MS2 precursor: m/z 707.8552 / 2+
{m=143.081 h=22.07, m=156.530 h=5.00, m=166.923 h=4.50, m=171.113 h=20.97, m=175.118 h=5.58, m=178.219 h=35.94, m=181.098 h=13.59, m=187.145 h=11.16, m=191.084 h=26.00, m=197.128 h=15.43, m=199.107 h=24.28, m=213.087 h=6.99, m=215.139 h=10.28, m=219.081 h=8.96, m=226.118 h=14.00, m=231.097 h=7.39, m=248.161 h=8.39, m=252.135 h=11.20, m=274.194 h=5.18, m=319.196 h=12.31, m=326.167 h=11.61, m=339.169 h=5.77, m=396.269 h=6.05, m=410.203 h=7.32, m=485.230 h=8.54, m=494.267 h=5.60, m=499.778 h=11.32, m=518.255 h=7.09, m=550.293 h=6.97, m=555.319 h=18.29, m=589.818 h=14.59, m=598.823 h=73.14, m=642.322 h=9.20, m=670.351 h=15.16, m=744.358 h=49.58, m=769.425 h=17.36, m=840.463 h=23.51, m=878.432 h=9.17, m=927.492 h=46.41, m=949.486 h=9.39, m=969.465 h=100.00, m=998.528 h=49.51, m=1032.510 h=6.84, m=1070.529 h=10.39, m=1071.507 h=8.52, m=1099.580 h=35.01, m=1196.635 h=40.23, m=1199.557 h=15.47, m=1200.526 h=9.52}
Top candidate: SMPTASAVDHVATK
Confidence: high, 99%
Other contenders: none in contention
Formula: C59H99N17O21S; Monoisotopic mass: 1413.6922 Da; Intensity explained: 50%; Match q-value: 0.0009; Protein match: Uncharacterized protein (I4F81_012622, A0ACC3CJL4); Position in protein: 347-360
Annotated peaks:
ion	m/z
y2	248.161
y3	319.196
y5	555.319
y6	670.351
y7	769.425
y8	840.463
y9	927.492
y10	998.528
y11	1099.580
y11++	550.293
y12	1196.635
y12++	598.823
b2	219.081
y12-H2O++	589.818
a2	191.084
internal AV	171.113
internal PT-H2O	181.098
internal PT	199.107
Probable co-eluting peptide: LTETPQPEDEVR/2 at m/z 707.35, with y1 175.118, b2 215.139, y4 518.255, y6 744.358, y8 969.465, y10 1199.557

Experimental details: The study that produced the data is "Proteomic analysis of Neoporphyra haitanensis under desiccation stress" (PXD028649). The analysed material came from Pyropia haitanensis. Digestion enzyme: trypsin. Acquisition details: instrument Orbitrap Fusion Lumos, fragmentation HCD.